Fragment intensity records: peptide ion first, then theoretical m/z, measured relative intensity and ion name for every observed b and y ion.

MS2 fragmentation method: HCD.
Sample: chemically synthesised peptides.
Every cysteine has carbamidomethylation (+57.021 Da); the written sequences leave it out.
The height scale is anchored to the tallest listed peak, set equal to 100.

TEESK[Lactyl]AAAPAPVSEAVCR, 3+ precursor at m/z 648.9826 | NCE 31
175.119	100	y1
217.613	3	y3 2+
231.098	93	b2
324.148	16	b5 2+
359.666	10	b6 2+
360.140	71	b3
395.185	31	b7 2+
430.703	22	b8 2+
447.172	12	b4
479.230	26	b9 2+
494.748	11	y9 2+
505.255	15	y4
514.748	10	b10 2+
543.274	10	y10 2+
563.275	5	b11 2+
578.793	17	y11 2+
634.298	6	y5
647.288	32	b5
656.325	8	b13 2+
718.325	75	b6
721.330	18	y6
756.365	1	b15 2+
789.362	90	b7
860.400	85	b8
885.914	6	b17 2+
957.452	13	b9
1028.490	24	b10
1125.542	7	b11

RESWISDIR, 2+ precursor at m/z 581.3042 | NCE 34
175.119	19	y1
286.151	1	b2
288.203	100	y2
373.183	1	b3
380.193	1	b6 2+
403.230	1	y3
490.262	1	y4
559.262	2	b4
603.346	1	y5
759.378	1	b6
789.425	1	y6
874.405	75	b7
876.457	3	y7
987.489	2	b8
1005.500	4	y8

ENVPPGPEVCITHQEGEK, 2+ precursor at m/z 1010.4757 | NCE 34
147.113	4	y1
244.093	32	b2
333.177	10	y3
343.161	6	b3
462.219	10	y4
590.278	7	y5
713.835	7	y12 2+
727.337	8	y6
742.346	9	y13 2+
790.872	18	y14 2+
828.385	11	y7
839.399	100	y15 2+
941.469	3	y8
1101.499	8	y9
1200.568	6	y10
1426.663	7	y12
1483.685	9	y13
1580.737	19	y14
1677.790	9	y15